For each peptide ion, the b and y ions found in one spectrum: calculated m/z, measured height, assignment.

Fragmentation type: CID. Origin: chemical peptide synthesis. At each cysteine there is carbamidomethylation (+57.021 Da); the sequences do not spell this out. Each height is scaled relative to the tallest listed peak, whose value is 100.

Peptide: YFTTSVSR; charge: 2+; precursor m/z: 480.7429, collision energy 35
(797.415,3) "y7"; (650.347,100) "y6"; (600.266,2) "b5"; (549.299,16) "y5"; (513.234,2) "b4";
(448.251,9) "y4"; (412.187,12) "b3"; (361.219,6) "y3"; (311.139,45) "b2"; (262.151,4) "y2";
(175.119,1) "y1"

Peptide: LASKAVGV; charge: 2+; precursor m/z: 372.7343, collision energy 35
(631.377,13) "y7"; (627.382,5) "b7"; (570.361,12) "b6"; (560.340,100) "y6"; (473.308,2) "y5";
(316.192,3) "y7++"; (272.160,2) "b3"; (185.128,38) "b2"; (175.108,9) "y2"; (118.086,1) "y1"

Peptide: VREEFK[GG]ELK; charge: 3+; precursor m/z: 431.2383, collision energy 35
(1032.511,1) "b7"; (903.468,2) "b6"; (778.446,4) "y5"; (661.330,44) "b5"; (631.377,30) "y4";
(596.820,8) "y8++"; (573.301,38) "b8++"; (518.769,3) "y7++"; (516.759,100) "b7++"; (514.262,53) "b4";
(454.248,3) "y6++"; (452.238,45) "b6++"; (389.239,64) "y3"; (385.219,11) "b3"; (331.169,6) "b5++";
(316.192,14) "y4++"; (260.197,67) "y2"; (257.635,5) "b4++"; (256.177,9) "b2"; (147.113,18) "y1";
(130.602,7) "y2++"

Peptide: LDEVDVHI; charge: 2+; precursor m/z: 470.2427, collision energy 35
(826.394,20) "y7"; (808.384,14) "b7"; (711.367,100) "y6"; (671.325,4) "b6"; (582.325,35) "y5";
(572.256,12) "b5"; (483.256,46) "y4"; (457.229,14) "b4"; (413.701,22) "y7++"; (404.695,26) "b7++";
(368.229,22) "y3"; (358.161,20) "b3"; (356.187,6) "y6++"; (269.161,10) "y2"; (242.132,10) "y4++";
(229.118,57) "b2"

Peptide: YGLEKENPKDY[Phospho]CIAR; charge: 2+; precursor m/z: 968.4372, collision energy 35
(1772.804,1) "y14"; (1761.755,5) "b14"; (1690.718,4) "b13"; (1473.656,1) "y11"; (1417.604,5) "b11";
(1345.561,15) "y10"; (1216.518,48) "y9"; (1174.574,54) "b10"; (1102.475,100) "y8"; (1059.547,17) "b9";
(1005.422,11) "y7"; (931.452,9) "b8"; (886.906,26) "y14++"; (881.381,5) "b14++"; (877.327,25) "y6";
(858.395,31) "y13++"; (845.863,10) "b13++"; (834.399,50) "b7"; (801.853,7) "y12++"; (789.321,1) "b12++";
(762.300,73) "y5"; (737.331,24) "y11++"; (720.356,21) "b6"; (673.284,13) "y10++"; (608.763,4) "y9++";
(591.314,10) "b5"; (551.741,5) "y8++"; (519.271,9) "y4"; (503.215,5) "y7++"; (466.230,2) "b8++";
(463.219,14) "b4"; (417.703,7) "b7++"

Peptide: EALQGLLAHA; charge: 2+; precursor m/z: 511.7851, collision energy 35
(822.483,8) "y8"; (796.456,3) "b8"; (725.419,5) "b7"; (709.399,22) "y7"; (612.335,10) "b6";
(581.341,92) "y6"; (524.319,9) "y5"; (499.251,6) "b5"; (467.261,18) "b9++"; (447.264,3) "y9++";
(442.230,10) "b4"; (411.235,100) "y4"; (355.203,15) "y7++"; (314.171,5) "b3"; (298.151,23) "y3";
(227.114,10) "y2"; (201.087,6) "b2"

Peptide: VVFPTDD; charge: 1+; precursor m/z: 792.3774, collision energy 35
(659.340,13) "b6"; (594.241,64) "y5"; (544.313,2) "b5"; (447.172,100) "y4"; (443.265,1) "b4";
(350.119,3) "y3"; (346.213,2) "b3"

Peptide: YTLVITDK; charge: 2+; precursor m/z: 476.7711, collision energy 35
(806.429,3) "b7"; (789.472,9) "y7"; (691.403,2) "b6"; (688.424,84) "y6"; (590.355,3) "b5";
(575.340,48) "y5"; (395.239,1) "y7++"; (378.202,13) "b3"; (363.187,100) "y3"; (344.716,4) "y6++";
(265.118,29) "b2"; (262.140,4) "y2"; (147.113,2) "y1"

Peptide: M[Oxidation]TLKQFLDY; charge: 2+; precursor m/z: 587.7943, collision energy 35
(993.507,31) "b8"; (926.498,8) "y7"; (878.480,75) "b7"; (813.414,11) "y6"; (765.396,17) "b6";
(685.319,4) "y5"; (618.328,7) "b5"; (557.261,6) "y4"; (497.257,100) "b8++"; (490.269,3) "b4";
(439.744,9) "b7++"; (410.192,6) "y3"; (383.202,3) "b6++"; (362.174,6) "b3"; (297.108,48) "y2";
(249.090,11) "b2"; (182.081,11) "y1"

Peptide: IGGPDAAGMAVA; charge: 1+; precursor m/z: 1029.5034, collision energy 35
(940.456,100) "b11"; (916.419,1) "y11"; (859.398,7) "y10"; (841.387,32) "b10"; (802.376,3) "y9";
(770.350,19) "b9"; (639.310,5) "b8"; (590.297,1) "y7"; (582.288,6) "b7"; (519.260,1) "y6";
(511.251,2) "b6"; (440.214,2) "b5"

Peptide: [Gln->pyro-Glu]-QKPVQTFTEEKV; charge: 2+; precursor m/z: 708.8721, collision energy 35
(1299.658,9) "b11"; (1177.610,100) "y10"; (1171.563,70) "b10"; (1080.557,9) "y9"; (1042.520,47) "b9";
(981.489,49) "y8"; (913.478,12) "b8"; (853.430,76) "y7"; (812.430,20) "b7"; (752.383,32) "y6";
(665.362,15) "b6"; (653.356,2) "y11++"; (650.333,9) "b11++"; (605.314,27) "y5"; (589.309,43) "y10++";
(586.285,2) "b10++"; (564.314,22) "b5"; (504.266,8) "y4"; (436.255,30) "b4"; (406.719,2) "b7++";
(376.695,1) "y6++"; (375.224,19) "y3"; (337.187,3) "b3"; (246.181,13) "y2"; (240.134,40) "b2"

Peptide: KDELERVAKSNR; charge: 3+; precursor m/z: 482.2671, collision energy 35
(674.394,5) "y6"; (658.849,100) "y11++"; (635.841,5) "b11++"; (615.298,1) "b5"; (601.336,37) "y10++";
(575.326,3) "y5"; (536.815,12) "y9++"; (535.304,1) "b9++"; (504.289,4) "y4"; (471.256,51) "b8++";
(435.738,1) "b7++"; (415.751,14) "y7++"; (386.203,1) "b6++"; (376.194,4) "y3"; (373.172,1) "b3";
(244.129,2) "b2"; (175.119,3) "y1"

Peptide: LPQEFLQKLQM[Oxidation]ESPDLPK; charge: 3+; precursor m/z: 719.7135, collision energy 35
(1225.694,9) "b10"; (1173.582,9) "y10"; (1097.635,12) "b9"; (1060.498,15) "y9"; (1022.525,24) "y17++";
(984.551,15) "b8"; (973.998,100) "y16++"; (957.487,32) "b16++"; (932.439,35) "y8"; (909.969,100) "y15++";
(900.945,74) "b15++"; (856.456,26) "b7"; (845.448,91) "y14++"; (843.432,12) "b14++"; (794.906,21) "b13++";
(785.404,18) "y7"; (771.913,62) "y13++"; (751.390,12) "b12++"; (728.398,12) "b6"; (686.868,9) "b11++";
(656.361,32) "y6"; (651.342,32) "y11++"; (615.314,21) "b5"; (613.351,24) "b10++"; (587.295,9) "y10++";
(569.329,26) "y5"; (549.321,9) "b9++"; (530.753,12) "y9++"; (472.277,6) "y4"; (468.245,15) "b4";
(357.250,29) "y3"; (339.203,9) "b3"; (244.166,18) "y2"

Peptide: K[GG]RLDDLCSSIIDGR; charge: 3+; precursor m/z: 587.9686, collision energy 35
(1102.531,1) "b8"; (1015.499,4) "b7"; (907.430,8) "y8"; (855.468,14) "b6"; (794.393,1) "b13++";
(765.883,22) "b12++"; (760.380,1) "y13++"; (747.400,44) "y7"; (742.384,6) "b5"; (708.369,18) "b11++";
(660.367,28) "y6"; (651.827,63) "b10++"; (627.357,3) "b4"; (625.788,1) "y11++"; (595.285,12) "b9++";
(573.336,32) "y5"; (568.274,7) "y10++"; (551.769,100) "b8++"; (512.330,3) "b3"; (510.761,6) "y9++";
(508.253,82) "b7++"; (460.251,88) "y4"; (454.219,15) "y8++"; (428.238,25) "b6++"; (399.246,1) "b2";
(374.203,5) "y7++"; (371.696,2) "b5++"; (347.167,16) "y3"; (330.687,2) "y6++"; (314.182,1) "b4++";
(287.171,2) "y5++"; (232.140,19) "y2"